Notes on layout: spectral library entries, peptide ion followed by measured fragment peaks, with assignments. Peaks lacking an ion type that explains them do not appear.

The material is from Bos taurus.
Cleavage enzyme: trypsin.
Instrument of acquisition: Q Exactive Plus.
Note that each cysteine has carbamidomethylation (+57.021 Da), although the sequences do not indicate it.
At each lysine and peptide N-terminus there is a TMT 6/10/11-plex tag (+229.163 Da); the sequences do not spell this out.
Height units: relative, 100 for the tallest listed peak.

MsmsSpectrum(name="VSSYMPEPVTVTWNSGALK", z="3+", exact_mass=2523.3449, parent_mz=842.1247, masses=[1302.650,1219.608,1105.620,1023.499,1004.579,995.502,818.491,801.471,797.405,769.410,704.451,666.365,648.353,638.366,617.417,560.394,503.301,489.360,416.266,376.275,329.236,302.170,301.243,298.175,288.133,280.164,260.138,230.170,227.102,202.082,201.123,199.108,197.128,183.112,173.128,169.133,159.091,136.075,104.053], heights=[7,10,21,83,15,13,40,11,100,11,32,49,7,8,37,14,19,37,10,81,14,8,8,21,11,49,7,92,35,8,20,14,17,9,19,27,52,46,12], assignment=["b10-H2O","b9","y8","b7","y7","a7","y6","y6-NH3","b5","a5","y5","b4","b4-H2O","a4","y4","y3","b3","y2","b2","y1","b1","internal TVT","a1","internal PVT","internal TW","internal PVT-H2O","internal TW-CO","intact tag","internal PE","internal NS","internal VT","internal PE-CO","internal PV","internal VT-H2O","internal VT-CO","internal PV-CO","immonium W","immonium Y","immonium M"])
Confidence: 0.99